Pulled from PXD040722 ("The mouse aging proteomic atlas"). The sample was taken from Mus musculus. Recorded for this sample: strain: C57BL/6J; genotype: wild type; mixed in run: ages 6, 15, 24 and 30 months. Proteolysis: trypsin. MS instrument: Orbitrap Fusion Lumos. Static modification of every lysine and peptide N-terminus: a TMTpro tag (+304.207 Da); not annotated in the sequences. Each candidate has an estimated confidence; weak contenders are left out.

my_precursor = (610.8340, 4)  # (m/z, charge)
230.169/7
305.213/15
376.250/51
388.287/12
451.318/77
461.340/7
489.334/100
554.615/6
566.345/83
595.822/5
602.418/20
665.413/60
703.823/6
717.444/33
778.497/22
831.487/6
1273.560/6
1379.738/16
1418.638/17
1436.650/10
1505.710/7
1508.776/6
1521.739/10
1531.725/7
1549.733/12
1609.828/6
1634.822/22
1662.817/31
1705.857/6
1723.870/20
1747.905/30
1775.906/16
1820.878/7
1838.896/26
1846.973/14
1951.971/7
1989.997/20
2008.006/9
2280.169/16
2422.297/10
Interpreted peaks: b(2) (489.33), y(2) (566.35), y(1) (451.32), y(3) (665.41), b(1) (376.25), b(4) (717.44), b(12) (1662.82), a(13) (1747.91), y(13) (1838.90), y(4) (778.50), a(12) (1634.82), y(12) (1723.87), b(15) (1990.00), b(3) (602.42), b(10)-H2O (1418.64), b(13) (1775.91), cleaved tag (305.21), b(11) (1549.73), b(10) (1436.65), a(11) (1521.74), a(2) (461.34), y(14) (1951.97), y(13)-H2O (1820.88), b(11)-H2O (1531.73), y(10) (1508.78), b(5) (831.49), y(11) (1609.83), y(12)-H2O (1705.86)
Ranking:
1. AIIDNTESYSLLIVDK, carrying a calcium ion in place of two protons (+37.947 Da) at an undetermined site: 90%
Observed mass: 2439.307 Da